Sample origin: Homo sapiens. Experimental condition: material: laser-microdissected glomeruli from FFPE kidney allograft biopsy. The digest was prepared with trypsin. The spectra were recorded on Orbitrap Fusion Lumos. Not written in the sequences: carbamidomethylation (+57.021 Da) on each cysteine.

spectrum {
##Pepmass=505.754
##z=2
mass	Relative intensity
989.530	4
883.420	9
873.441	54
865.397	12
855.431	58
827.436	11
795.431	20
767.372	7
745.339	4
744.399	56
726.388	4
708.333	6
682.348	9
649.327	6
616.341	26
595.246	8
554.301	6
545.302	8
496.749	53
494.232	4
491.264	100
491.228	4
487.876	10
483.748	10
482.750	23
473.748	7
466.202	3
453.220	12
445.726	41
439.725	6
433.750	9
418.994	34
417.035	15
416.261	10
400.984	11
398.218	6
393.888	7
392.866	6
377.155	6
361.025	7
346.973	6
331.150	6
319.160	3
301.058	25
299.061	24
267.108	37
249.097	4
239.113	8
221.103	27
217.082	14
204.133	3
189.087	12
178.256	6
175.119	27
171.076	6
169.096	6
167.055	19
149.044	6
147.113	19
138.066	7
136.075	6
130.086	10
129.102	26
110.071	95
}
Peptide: HT[+27.9949]QAELQR
Certainty: 90%
Molecular formula: C41H67N15O15; Matched intensity: 42%; Bonds covered: 7 of 7; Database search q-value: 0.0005; Organism: Homo sapiens; Precursor neutral mass: 1009.493 Da; Order not fixed by the main ion series: none
Labelled peaks:
175.119 y1
416.261 y3
545.302 y4
616.341 y5
744.399 y6
873.441 y7
267.108 b2
466.202 b4
595.246 b5
708.333 b6
726.388 y6-H2O
855.431 y7-H2O
249.097 b2-H2O
377.155 b3-H2O
239.113 a2
496.749 prec-H2O++
110.071 immonium H